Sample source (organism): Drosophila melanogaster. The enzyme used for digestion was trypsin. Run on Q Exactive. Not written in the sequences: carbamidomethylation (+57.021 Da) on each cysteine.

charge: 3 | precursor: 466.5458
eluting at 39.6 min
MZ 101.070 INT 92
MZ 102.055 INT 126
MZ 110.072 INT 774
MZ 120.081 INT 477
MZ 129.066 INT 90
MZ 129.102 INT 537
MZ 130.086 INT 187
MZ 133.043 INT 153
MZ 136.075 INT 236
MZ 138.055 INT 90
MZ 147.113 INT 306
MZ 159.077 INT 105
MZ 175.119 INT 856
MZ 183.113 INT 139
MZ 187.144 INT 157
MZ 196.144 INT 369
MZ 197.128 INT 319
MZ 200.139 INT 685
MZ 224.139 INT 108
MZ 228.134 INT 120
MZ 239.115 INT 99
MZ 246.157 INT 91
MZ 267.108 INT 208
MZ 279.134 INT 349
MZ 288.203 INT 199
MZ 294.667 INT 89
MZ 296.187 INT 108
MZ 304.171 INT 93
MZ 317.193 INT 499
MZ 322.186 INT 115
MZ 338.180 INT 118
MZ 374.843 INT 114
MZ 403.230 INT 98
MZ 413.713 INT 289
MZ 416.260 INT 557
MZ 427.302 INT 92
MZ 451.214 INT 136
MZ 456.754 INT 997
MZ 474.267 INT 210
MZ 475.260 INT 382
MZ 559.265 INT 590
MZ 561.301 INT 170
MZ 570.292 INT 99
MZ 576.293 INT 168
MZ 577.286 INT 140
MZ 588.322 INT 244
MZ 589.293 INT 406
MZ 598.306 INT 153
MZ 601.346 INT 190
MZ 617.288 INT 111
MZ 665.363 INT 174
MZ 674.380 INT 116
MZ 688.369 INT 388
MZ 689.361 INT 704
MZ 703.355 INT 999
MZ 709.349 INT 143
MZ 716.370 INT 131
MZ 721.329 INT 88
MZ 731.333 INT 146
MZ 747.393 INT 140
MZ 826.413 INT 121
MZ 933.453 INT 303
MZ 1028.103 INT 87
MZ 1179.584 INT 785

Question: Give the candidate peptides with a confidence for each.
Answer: FRM[Oxidation]PNCCVAAR
Confidence: 0.99
Not ruled out: n/a

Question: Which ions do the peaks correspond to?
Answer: immonium F = 120.08, immonium C(cam) = 133.04, y(1) = 175.12, y(2) = 246.16, b(2) = 304.17, y(3) = 317.19, y(4) = 416.26, b(3) = 451.21, y(5)-NH3 = 559.27, y(5) = 576.29, b(5)-CH4SO = 598.31

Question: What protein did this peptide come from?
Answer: GH20441p (Dmel\CG4691, Q9V3K5), residues 193 to 203.

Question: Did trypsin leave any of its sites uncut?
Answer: Total missed: 1 (after R2).

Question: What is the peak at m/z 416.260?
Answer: Assignment for m/z 416.260: y(4), i.e. the last 4 residues (VAAR), charge 1+.

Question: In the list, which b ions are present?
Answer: b2 and b3.